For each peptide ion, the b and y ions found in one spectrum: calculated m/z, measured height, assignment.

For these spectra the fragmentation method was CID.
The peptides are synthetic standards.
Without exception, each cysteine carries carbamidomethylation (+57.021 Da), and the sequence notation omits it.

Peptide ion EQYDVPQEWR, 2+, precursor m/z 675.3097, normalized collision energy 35
m/z 258.108 (I 2) <b2+>,
m/z 361.198 (I 5) <y2+>,
m/z 490.241 (I 3) <y3+>,
m/z 546.759 (I 2) <y8++>,
m/z 618.299 (I 11) <y4+>,
m/z 635.267 (I 14) <b5+>,
m/z 715.352 (I 100) <y5+>,
m/z 814.421 (I 6) <y6+>,
m/z 929.448 (I 5) <y7+>,
m/z 989.421 (I 1) <b8+>,
m/z 1092.511 (I 6) <y8+>

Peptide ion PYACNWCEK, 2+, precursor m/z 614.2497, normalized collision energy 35
m/z 261.123 (I 19) <b2+>,
m/z 276.155 (I 2) <y2+>,
m/z 332.160 (I 10) <b3+>,
m/z 436.186 (I 11) <y3+>,
m/z 448.673 (I 1) <y6++>,
m/z 492.191 (I 5) <b4+>,
m/z 565.723 (I 7) <y8++>,
m/z 606.234 (I 3) <b5+>,
m/z 622.265 (I 7) <y4+>,
m/z 736.308 (I 16) <y5+>,
m/z 792.313 (I 4) <b6+>,
m/z 896.339 (I 30) <y6+>,
m/z 952.344 (I 2) <b7+>,
m/z 967.376 (I 100) <y7+>,
m/z 1081.387 (I 6) <b8+>,
m/z 1130.439 (I 21) <y8+>

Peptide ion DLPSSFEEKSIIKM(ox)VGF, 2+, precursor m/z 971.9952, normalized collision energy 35
m/z 455.757 (I 1) <y8++>,
m/z 469.212 (I 6) <y4+>,
m/z 597.307 (I 19) <y5+>,
m/z 617.304 (I 2) <b11++>,
m/z 647.304 (I 3) <b6+>,
m/z 673.846 (I 2) <b12++>,
m/z 710.391 (I 12) <y6+>,
m/z 722.381 (I 2) <y12++>,
m/z 737.893 (I 7) <b13++>,
m/z 765.897 (I 4) <y13++>,
m/z 776.346 (I 4) <b7+>,
m/z 809.413 (I 3) <y14++>,
m/z 811.411 (I 12) <b14++>,
m/z 823.475 (I 5) <y7+>,
m/z 857.940 (I 100) <y15++>,
m/z 860.945 (I 17) <b15++>,
m/z 889.456 (I 10) <b16++>,
m/z 905.389 (I 10) <b8+>,
m/z 910.507 (I 14) <y8+>,
m/z 914.482 (I 64) <y16++>,
m/z 1033.484 (I 4) <b9+>,
m/z 1038.602 (I 11) <y9+>,
m/z 1120.516 (I 6) <b10+>,
m/z 1167.644 (I 9) <y10+>,
m/z 1233.600 (I 11) <b11+>,
m/z 1296.687 (I 7) <y11+>,
m/z 1346.684 (I 29) <b12+>,
m/z 1443.755 (I 4) <y12+>,
m/z 1474.779 (I 15) <b13+>,
m/z 1530.787 (I 2) <y13+>,
m/z 1617.819 (I 2) <y14+>,
m/z 1714.872 (I 2) <y15+>

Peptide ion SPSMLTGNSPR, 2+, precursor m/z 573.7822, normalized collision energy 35
m/z 185.092 (I 3) <b2+>,
m/z 272.124 (I 23) <b3+>,
m/z 316.162 (I 2) <y6++>,
m/z 359.204 (I 5) <y3+>,
m/z 372.704 (I 3) <y7++>,
m/z 403.165 (I 18) <b4+>,
m/z 473.247 (I 17) <y4+>,
m/z 481.740 (I 5) <y9++>,
m/z 516.249 (I 24) <b5+>,
m/z 530.268 (I 48) <y5+>,
m/z 617.296 (I 5) <b6+>,
m/z 631.316 (I 70) <y6+>,
m/z 744.400 (I 100) <y7+>,
m/z 788.361 (I 2) <b8+>,
m/z 875.393 (I 15) <b9+>,
m/z 962.472 (I 13) <y9+>,
m/z 972.445 (I 2) <b10+>

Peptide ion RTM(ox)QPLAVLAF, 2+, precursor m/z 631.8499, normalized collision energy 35
m/z 237.123 (I 3) <y2+>,
m/z 350.207 (I 4) <y3+>,
m/z 449.276 (I 2) <y4+>,
m/z 457.250 (I 6) <b8++>,
m/z 513.792 (I 33) <b9++>,
m/z 549.310 (I 100) <b10++>,
m/z 743.387 (I 1) <b6+>,
m/z 814.424 (I 4) <b7+>,
m/z 913.492 (I 11) <b8+>,
m/z 1026.576 (I 6) <b9+>

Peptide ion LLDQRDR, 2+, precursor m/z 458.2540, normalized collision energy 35
m/z 175.119 (I 25) <y1+>,
m/z 227.175 (I 4) <b2+>,
m/z 287.656 (I 100) <y4++>,
m/z 290.146 (I 4) <y2+>,
m/z 342.202 (I 2) <b3+>,
m/z 345.170 (I 18) <y5++>,
m/z 371.198 (I 2) <b6++>,
m/z 401.712 (I 13) <y6++>,
m/z 446.247 (I 2) <y3+>,
m/z 574.306 (I 2) <y4+>,
m/z 626.362 (I 2) <b5+>,
m/z 689.333 (I 3) <y5+>,
m/z 741.389 (I 40) <b6+>

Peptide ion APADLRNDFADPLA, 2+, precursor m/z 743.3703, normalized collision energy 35
m/z 300.192 (I 30) <y3+>,
m/z 355.161 (I 3) <b4+>,
m/z 415.219 (I 10) <y4+>,
m/z 468.245 (I 2) <b5+>,
m/z 486.256 (I 1) <y5+>,
m/z 500.746 (I 2) <b9++>,
m/z 593.778 (I 23) <b11++>,
m/z 624.346 (I 7) <b6+>,
m/z 633.324 (I 8) <y6+>,
m/z 642.304 (I 12) <b12++>,
m/z 659.325 (I 2) <y12++>,
m/z 698.846 (I 44) <b13++>,
m/z 707.852 (I 5) <y13++>,
m/z 853.416 (I 10) <b8+>,
m/z 862.394 (I 2) <y8+>,
m/z 1000.485 (I 15) <b9+>,
m/z 1018.495 (I 5) <y9+>,
m/z 1071.522 (I 27) <b10+>,
m/z 1131.579 (I 4) <y10+>,
m/z 1186.549 (I 100) <b11+>,
m/z 1246.606 (I 2) <y11+>,
m/z 1317.643 (I 2) <y12+>

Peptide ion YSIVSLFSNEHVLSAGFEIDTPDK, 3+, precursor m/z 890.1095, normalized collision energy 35
m/z 359.193 (I 3) <y3+>,
m/z 364.187 (I 2) <b3+>,
m/z 460.240 (I 7) <y4+>,
m/z 463.255 (I 5) <b4+>,
m/z 482.735 (I 2) <y8++>,
m/z 546.764 (I 2) <y10++>,
m/z 575.267 (I 3) <y5+>,
m/z 590.280 (I 2) <y11++>,
m/z 639.312 (I 2) <b11++>,
m/z 646.822 (I 3) <y12++>,
m/z 663.371 (I 4) <b6+>,
m/z 688.351 (I 8) <y6+>,
m/z 696.356 (I 1) <y13++>,
m/z 745.388 (I 7) <b13++>,
m/z 764.886 (I 3) <y14++>,
m/z 788.904 (I 8) <b14++>,
m/z 810.440 (I 4) <b7+>,
m/z 817.394 (I 12) <y7+>,
m/z 824.422 (I 10) <b15++>,
m/z 829.407 (I 4) <y15++>,
m/z 852.933 (I 3) <b16++>,
m/z 926.467 (I 2) <b17++>,
m/z 929.945 (I 27) <y17++>,
m/z 964.462 (I 8) <y8+>,
m/z 990.989 (I 7) <b18++>,
m/z 1003.479 (I 62) <y18++>,
m/z 1021.484 (I 21) <y9+>,
m/z 1047.531 (I 4) <b19++>,
m/z 1060.021 (I 25) <y19++>,
m/z 1092.521 (I 13) <y10+>,
m/z 1103.537 (I 100) <y20++>,
m/z 1105.044 (I 24) <b20++>,
m/z 1140.557 (I 1) <b10+>,
m/z 1153.071 (I 60) <y21++>,
m/z 1155.568 (I 7) <b21++>,
m/z 1179.553 (I 16) <y11+>,
m/z 1209.613 (I 23) <y22++>,
m/z 1253.129 (I 6) <y23++>,
m/z 1261.608 (I 2) <b23++>,
m/z 1292.637 (I 5) <y12+>,
m/z 1376.684 (I 2) <b12+>,
m/z 1391.705 (I 1) <y13+>,
m/z 1489.769 (I 2) <b13+>,
m/z 1576.801 (I 1) <b14+>,
m/z 1647.838 (I 1) <b15+>

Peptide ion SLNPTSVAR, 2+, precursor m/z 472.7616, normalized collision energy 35
m/z 175.119 (I 2) <y1+>,
m/z 201.123 (I 28) <b2+>,
m/z 246.156 (I 3) <y2+>,
m/z 315.166 (I 20) <b3+>,
m/z 345.224 (I 3) <y3+>,
m/z 372.704 (I 96) <y7++>,
m/z 429.246 (I 1) <y8++>,
m/z 432.257 (I 4) <y4+>,
m/z 533.304 (I 3) <y5+>,
m/z 630.357 (I 100) <y6+>,
m/z 744.400 (I 72) <y7+>

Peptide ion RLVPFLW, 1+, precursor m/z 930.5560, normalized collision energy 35
m/z 318.181 (I 16) <y2+>,
m/z 369.261 (I 21) <b3+>,
m/z 466.314 (I 4) <b4+>,
m/z 562.302 (I 32) <y4+>,
m/z 613.382 (I 53) <b5+>,
m/z 661.371 (I 7) <y5+>,
m/z 726.466 (I 100) <b6+>,
m/z 774.455 (I 2) <y6+>

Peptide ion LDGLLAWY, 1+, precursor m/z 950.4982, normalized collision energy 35
m/z 286.140 (I 3) <b3+>,
m/z 368.160 (I 4) <y2+>,
m/z 399.224 (I 7) <b4+>,
m/z 439.198 (I 4) <y3+>,
m/z 512.308 (I 8) <b5+>,
m/z 552.282 (I 5) <y4+>,
m/z 583.345 (I 37) <b6+>,
m/z 722.387 (I 2) <y6+>,
m/z 769.424 (I 100) <b7+>

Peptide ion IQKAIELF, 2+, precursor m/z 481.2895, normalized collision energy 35
m/z 166.086 (I 53) <y1+>,
m/z 221.145 (I 4) <b4++>,
m/z 242.150 (I 27) <b2+>,
m/z 279.170 (I 26) <y2+>,
m/z 342.208 (I 5) <b6++>,
m/z 370.245 (I 16) <b3+>,
m/z 398.750 (I 100) <b7++>,
m/z 408.213 (I 24) <y3+>,
m/z 424.747 (I 8) <y7++>,
m/z 441.282 (I 9) <b4+>,
m/z 521.297 (I 4) <y4+>,
m/z 554.366 (I 26) <b5+>,
m/z 592.334 (I 7) <y5+>,
m/z 683.409 (I 39) <b6+>,
m/z 720.429 (I 69) <y6+>,
m/z 796.493 (I 70) <b7+>,
m/z 848.488 (I 7) <y7+>

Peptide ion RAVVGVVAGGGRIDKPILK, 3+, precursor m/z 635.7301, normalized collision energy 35
m/z 242.156 (I 4) <b5++>,
m/z 260.197 (I 8) <y2+>,
m/z 327.214 (I 2) <b3+>,
m/z 341.224 (I 7) <b7++>,
m/z 357.231 (I 1) <y6++>,
m/z 373.281 (I 2) <y3+>,
m/z 376.742 (I 3) <b8++>,
m/z 405.253 (I 2) <b9++>,
m/z 413.773 (I 1) <y7++>,
m/z 426.282 (I 2) <b4+>,
m/z 462.275 (I 1) <b11++>,
m/z 470.334 (I 11) <y4+>,
m/z 483.304 (I 10) <b5+>,
m/z 520.335 (I 2) <y9++>,
m/z 540.325 (I 34) <b12++>,
m/z 548.846 (I 4) <y10++>,
m/z 582.372 (I 34) <b6+>,
m/z 596.867 (I 7) <b13++>,
m/z 598.429 (I 35) <y5+>,
m/z 612.875 (I 6) <y12++>,
m/z 654.381 (I 100) <b14++>,
m/z 662.409 (I 4) <y13++>,
m/z 681.441 (I 21) <b7+>,
m/z 711.943 (I 1) <y14++>,
m/z 713.456 (I 5) <y6+>,
m/z 718.428 (I 30) <b15++>,
m/z 740.454 (I 5) <y15++>,
m/z 752.478 (I 9) <b8+>,
m/z 766.955 (I 6) <b16++>,
m/z 789.988 (I 4) <y16++>,
m/z 809.499 (I 38) <b9+>,
m/z 823.497 (I 42) <b17++>,
m/z 826.540 (I 4) <y7+>,
m/z 839.522 (I 5) <y17++>,
m/z 866.521 (I 23) <b10+>,
m/z 875.041 (I 8) <y18++>,
m/z 880.039 (I 75) <b18++>,
m/z 923.542 (I 6) <b11+>,
m/z 1079.643 (I 4) <b12+>,
m/z 1153.705 (I 1) <y11+>,
m/z 1307.754 (I 1) <b14+>